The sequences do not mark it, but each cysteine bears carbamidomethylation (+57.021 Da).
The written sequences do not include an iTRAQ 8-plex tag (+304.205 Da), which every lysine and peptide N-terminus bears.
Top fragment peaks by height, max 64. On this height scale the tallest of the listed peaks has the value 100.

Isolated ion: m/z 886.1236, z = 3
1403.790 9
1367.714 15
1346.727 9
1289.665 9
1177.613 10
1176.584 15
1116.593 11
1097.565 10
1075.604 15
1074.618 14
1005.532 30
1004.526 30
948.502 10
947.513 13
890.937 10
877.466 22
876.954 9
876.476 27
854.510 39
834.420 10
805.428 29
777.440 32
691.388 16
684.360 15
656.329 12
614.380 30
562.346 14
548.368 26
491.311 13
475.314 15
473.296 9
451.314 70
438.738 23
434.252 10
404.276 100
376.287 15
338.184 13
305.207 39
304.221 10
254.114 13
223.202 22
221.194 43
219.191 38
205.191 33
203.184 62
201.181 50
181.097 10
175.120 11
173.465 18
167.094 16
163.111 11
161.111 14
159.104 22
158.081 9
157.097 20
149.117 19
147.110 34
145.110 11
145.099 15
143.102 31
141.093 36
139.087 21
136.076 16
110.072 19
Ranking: no reliable match

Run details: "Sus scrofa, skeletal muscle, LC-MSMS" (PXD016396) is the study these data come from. The sample originates from Sus scrofa domesticus. Experimental condition: run type: fraction series; strain: Duroc x Landrace x Large White crossbred; material: longissimus dorsi skeletal muscle; multiplexed diets: control (1.31% lysine), lysine deficiency (0.83% lysine), lysine rescue, pooled reference; fraction: 12. Enzymatic digestion was performed using trypsin. Fragment spectra were generated by HCD and measured on Orbitrap Fusion.